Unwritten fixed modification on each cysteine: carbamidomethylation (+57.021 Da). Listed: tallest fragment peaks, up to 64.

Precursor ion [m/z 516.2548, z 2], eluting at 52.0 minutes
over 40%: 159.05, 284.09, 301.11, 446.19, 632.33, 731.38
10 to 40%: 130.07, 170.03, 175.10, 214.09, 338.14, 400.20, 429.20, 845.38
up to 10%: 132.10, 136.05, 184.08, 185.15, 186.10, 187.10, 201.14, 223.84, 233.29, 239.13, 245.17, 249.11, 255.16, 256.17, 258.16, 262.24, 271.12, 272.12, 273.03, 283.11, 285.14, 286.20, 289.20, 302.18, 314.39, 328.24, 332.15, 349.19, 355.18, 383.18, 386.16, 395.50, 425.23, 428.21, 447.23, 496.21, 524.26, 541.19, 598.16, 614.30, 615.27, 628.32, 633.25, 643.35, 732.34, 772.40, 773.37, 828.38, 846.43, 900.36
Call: WNVWPSSR
Match probability: 0.99
Competing matches: n/a
PTMs: none
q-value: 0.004
Residues whose order the peaks leave open: none
Explained peaks: 175.10 y1, 245.17 y2-NH3, 262.24 y2, 283.11 b2-H2O, 284.09 b2-NH3, 301.11 b2, 332.15 y3-NH3, 349.19 y3, 383.18 b3-NH3, 400.20 b3, 428.21 y4-H2O, 429.20 y4-NH3, 446.19 y4, 447.23 y4 isotope, 614.30 y5-H2O, 615.27 y5-NH3, 632.33 y5, 633.25 y5 isotope, 731.38 y6, 732.34 y6 isotope, 828.38 y7-NH3, 845.38 y7, 846.43 y7 isotope

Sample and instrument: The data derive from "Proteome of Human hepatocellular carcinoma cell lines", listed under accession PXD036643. Source organism: Homo sapiens. Proteomic profiling of nine commonly used hepatocellular carcinoma cell lines, with each cell line's digest fractionated by high-pH reversed-phase chromatography into six fractions and analysed by data-dependent LC-MS/MS. The aim is a proteome overview of the cell lines and a spectral library for DIA quantification. The runs here are the six fractions of one replicate of the HCCLM3 cell line. Sample conditions: run type: fraction series; strain: HCCLM3; material: cultured cells; health: hepatocellular carcinoma; medium: DMEM with 10% fetal bovine serum; extract: whole-cell lysate tryptic peptides, high-pH reversed-phase fractionated; fraction: 6. Enzyme: trypsin. Tandem mass spectra were obtained on Q Exactive HF by means of HCD fragmentation. Fragment m/z values are accurate only to about 0.5.